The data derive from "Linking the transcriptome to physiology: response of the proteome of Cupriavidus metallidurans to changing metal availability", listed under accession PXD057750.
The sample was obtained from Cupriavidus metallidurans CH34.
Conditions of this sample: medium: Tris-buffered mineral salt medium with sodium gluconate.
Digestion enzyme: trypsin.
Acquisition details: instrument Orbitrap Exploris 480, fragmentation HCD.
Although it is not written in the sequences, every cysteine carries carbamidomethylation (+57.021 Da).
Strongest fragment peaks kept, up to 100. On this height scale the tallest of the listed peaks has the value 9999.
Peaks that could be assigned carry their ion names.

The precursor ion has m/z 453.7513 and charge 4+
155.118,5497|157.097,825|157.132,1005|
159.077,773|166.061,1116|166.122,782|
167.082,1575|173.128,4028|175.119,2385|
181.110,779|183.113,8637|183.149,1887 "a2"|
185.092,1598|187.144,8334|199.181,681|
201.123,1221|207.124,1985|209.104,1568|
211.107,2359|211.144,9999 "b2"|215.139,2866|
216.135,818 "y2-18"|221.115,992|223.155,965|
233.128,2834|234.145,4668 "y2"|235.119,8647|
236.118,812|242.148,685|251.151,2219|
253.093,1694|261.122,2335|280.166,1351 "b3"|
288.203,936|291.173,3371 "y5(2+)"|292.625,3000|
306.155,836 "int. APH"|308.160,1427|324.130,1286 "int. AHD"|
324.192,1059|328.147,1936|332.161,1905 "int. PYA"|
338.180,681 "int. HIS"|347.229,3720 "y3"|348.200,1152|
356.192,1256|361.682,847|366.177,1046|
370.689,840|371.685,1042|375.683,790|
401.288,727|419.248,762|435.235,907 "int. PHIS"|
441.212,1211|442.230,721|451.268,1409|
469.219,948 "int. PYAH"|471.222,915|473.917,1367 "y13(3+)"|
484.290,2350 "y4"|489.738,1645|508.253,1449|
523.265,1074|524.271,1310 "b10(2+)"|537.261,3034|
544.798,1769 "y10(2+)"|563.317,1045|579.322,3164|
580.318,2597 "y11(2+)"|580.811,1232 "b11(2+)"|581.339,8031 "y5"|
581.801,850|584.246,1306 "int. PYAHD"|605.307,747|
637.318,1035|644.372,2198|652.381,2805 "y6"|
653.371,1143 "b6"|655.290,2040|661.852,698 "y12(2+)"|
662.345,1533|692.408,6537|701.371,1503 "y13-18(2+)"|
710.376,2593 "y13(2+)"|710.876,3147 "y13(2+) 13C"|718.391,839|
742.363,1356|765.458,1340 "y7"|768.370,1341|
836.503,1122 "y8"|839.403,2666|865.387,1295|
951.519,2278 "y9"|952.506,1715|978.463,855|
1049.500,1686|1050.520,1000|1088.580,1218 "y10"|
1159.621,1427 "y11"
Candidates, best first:
1) LPS(-18.01)LPYAHDALAPHISK [0.85]
Modified residues: dehydration on S3 | Formula: C85H130N22O22 | Backbone bonds with an ion: 14 of 16 | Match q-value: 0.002 | Source protein: Superoxide dismutase (sodB, Q1LR01) | Protein positions: 5-21 | Protein's organism: Cupriavidus metallidurans | Precursor neutral mass: 1810.976 Da | Stretches of unproven order: L1-P2, S16-K17